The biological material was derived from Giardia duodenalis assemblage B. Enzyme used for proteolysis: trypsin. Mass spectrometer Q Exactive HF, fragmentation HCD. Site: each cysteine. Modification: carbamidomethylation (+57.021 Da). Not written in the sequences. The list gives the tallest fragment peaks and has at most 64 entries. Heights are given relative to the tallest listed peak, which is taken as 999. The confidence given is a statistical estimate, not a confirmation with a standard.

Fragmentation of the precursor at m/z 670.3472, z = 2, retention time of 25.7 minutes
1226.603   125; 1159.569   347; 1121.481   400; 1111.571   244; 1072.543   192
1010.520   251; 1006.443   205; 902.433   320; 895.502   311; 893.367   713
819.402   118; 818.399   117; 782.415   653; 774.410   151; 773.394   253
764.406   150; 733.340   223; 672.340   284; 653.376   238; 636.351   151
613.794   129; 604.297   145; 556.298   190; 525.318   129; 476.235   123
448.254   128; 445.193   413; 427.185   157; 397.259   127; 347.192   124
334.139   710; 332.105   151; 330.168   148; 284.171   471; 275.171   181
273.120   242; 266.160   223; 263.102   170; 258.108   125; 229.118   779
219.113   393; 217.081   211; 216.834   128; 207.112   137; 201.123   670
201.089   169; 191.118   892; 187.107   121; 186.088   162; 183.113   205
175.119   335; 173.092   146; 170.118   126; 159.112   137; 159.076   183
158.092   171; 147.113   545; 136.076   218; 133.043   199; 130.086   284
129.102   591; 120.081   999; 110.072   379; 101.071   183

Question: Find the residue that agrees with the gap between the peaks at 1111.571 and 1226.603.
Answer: A residue mass of 115.027, that of aspartate (D), matches the observed gap of 115.032.

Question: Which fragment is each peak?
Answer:
* 147.113 = y1 +K
* 284.171 = y2 +H
* 397.259 = y3 +I
* 525.318 = y4 +Q
* 653.376 = y5 +Q
* 782.415 = y6 +E
* 895.502 = y7 +I
* 448.254 = y7(2+)
* 1010.520 = y8 +D
* 1111.571 = y9 +T
* 556.298 = y9(2+)
* 1226.603 = y10 +D
* 613.794 = y10(2+)
* 229.118 = b2 +LD
* 330.168 = b3 +T
* 445.193 = b4 +D
* 129.102 = y1-H2O
* 130.086 = y1-NH3
* 266.160 = y2-H2O
* 636.351 = y5-NH3
* 764.406 = y6-H2O
* 427.185 = b4-H2O
* 201.123 = a2
* 101.071 = imm Q
* 110.072 = imm H

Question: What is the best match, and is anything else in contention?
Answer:
#1 LDTDIEQQIHK, 0.99
Likely also present: AFDICEQEAEK (2+), giving b2 219.113, b3 334.139, y3 347.192, y4 476.235, y5 604.297, y6 733.340, y7 893.367, y9 1121.481